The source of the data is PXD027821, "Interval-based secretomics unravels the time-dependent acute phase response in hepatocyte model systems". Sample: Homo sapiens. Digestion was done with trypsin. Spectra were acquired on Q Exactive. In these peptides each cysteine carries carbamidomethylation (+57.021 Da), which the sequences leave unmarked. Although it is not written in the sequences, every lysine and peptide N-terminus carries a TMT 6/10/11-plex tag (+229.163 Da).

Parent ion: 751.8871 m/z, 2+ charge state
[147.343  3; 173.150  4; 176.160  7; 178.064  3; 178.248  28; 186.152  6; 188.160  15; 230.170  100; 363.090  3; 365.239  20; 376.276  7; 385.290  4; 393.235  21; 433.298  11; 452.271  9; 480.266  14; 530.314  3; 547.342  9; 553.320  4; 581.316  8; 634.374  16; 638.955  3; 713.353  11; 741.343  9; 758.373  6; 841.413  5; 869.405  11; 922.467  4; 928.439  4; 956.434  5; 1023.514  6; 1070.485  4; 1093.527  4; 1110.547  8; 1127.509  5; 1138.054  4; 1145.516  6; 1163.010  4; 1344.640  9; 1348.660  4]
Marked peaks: y1 (376.28), y2 (433.30), y3 (547.34), y4 (634.37), y6 (922.47), y7 (1023.51), y8 (1110.55), b1 (393.24), b2 (480.27), b3 (581.32), b4 (741.34), b5 (869.41), b6 (956.43), b7 (1070.49), b8 (1127.51), y3-NH3 (530.31), y8-NH3 (1093.53), a1 (365.24), a2 (452.27), a3 (553.32), a4 (713.35), a5 (841.41), a6 (928.44), cleaved tag (230.17)
Matches: {"YSTCQSNGK": "99%"}
Mods: only the fixed ones
Monoisotopic mass: 1501.7601 Da
Matched intensity: 73%
Bonds covered: 8 of 8
Neutral mass: 1501.760 Da
Cleavage: one end was not made by the enzyme
Residues whose order the peaks leave open: none